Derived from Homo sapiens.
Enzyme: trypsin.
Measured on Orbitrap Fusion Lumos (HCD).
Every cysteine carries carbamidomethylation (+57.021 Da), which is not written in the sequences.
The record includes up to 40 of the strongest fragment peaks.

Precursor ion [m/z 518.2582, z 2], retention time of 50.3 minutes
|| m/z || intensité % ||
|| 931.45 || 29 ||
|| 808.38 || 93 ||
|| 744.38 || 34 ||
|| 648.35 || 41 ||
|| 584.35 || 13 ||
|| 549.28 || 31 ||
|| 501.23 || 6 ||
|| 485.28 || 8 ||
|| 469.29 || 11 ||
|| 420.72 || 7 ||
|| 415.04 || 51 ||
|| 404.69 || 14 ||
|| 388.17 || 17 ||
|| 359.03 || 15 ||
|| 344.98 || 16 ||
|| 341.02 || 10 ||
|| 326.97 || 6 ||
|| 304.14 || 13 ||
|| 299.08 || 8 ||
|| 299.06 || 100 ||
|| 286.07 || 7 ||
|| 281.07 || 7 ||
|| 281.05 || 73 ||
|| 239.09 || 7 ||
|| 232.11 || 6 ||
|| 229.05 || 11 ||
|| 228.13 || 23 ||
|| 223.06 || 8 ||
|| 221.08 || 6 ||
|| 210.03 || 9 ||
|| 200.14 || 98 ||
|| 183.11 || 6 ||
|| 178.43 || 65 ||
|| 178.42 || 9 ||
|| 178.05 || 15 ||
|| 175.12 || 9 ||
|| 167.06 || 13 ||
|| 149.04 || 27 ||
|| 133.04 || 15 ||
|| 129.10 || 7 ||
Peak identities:
200.14: a2
808.38: y6
648.35: y5
744.38: y6-CH4SO
549.28: y4
228.13: b2
388.17: b3
133.04: C(cam) immonium
404.69: y6++
584.35: y5-CH4SO
175.12: y1
Candidate: NLCVNLM(+15.99)R
How sure: 98%
PTMs: oxidation on M7 | Formula: C41H74N14O13S2 | Share of listed intensity explained: 41% | Bond coverage: 4 of 7 | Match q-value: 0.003 | Protein: Complement C1q subcomponent subunit B (C1QB, P02746) | Species: Homo sapiens | Precursor neutral mass: 1034.502 Da | Specificity: one end was not made by the enzyme | Order not shown by the fragments: N1-L2, N5-M7